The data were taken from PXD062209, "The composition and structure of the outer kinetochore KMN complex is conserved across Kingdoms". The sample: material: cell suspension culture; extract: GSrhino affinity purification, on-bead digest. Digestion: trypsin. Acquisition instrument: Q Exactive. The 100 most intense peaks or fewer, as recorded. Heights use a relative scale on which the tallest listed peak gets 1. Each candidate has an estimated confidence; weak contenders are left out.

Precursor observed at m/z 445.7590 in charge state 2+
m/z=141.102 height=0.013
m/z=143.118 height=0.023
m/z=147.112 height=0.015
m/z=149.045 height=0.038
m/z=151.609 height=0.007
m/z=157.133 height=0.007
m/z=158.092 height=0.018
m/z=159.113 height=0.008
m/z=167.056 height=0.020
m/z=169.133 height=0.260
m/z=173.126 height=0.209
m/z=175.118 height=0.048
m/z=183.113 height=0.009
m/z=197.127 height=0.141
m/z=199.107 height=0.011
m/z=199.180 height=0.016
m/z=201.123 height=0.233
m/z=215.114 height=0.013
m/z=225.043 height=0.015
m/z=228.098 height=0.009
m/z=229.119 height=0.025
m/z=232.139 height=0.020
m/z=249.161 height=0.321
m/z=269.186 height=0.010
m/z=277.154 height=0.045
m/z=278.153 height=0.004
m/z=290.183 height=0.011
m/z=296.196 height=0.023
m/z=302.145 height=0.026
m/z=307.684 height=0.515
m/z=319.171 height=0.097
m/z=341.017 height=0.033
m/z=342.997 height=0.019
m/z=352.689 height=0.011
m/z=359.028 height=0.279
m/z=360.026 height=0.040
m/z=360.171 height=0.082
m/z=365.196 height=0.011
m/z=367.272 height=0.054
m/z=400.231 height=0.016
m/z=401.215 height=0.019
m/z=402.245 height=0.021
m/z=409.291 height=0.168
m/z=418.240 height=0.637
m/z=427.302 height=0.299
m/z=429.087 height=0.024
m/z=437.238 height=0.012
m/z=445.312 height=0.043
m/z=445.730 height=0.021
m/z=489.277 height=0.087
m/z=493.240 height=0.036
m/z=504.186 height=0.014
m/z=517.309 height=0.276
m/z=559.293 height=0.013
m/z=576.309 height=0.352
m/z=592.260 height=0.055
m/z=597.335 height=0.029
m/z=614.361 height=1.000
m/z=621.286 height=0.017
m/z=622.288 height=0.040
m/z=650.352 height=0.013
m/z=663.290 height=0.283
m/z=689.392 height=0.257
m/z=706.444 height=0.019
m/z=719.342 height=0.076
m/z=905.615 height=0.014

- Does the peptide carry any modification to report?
  No, there is none to report.

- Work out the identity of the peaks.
  158.092	y1-NH3
169.133	int. PV-CO
175.118	y1
197.127	int. PV
215.114	y2-NH3
232.139	y2
249.161	a2
277.154	b2
296.196	int. PVV
302.145	y3-NH3
307.684	y6(2+)
319.171	y3
400.231	y4-H2O
401.215	y4-NH3
418.240	y4
517.309	y5
597.335	y6-NH3
614.361	y6

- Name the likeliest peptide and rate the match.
  YLPVVSGR
Match probability: 99%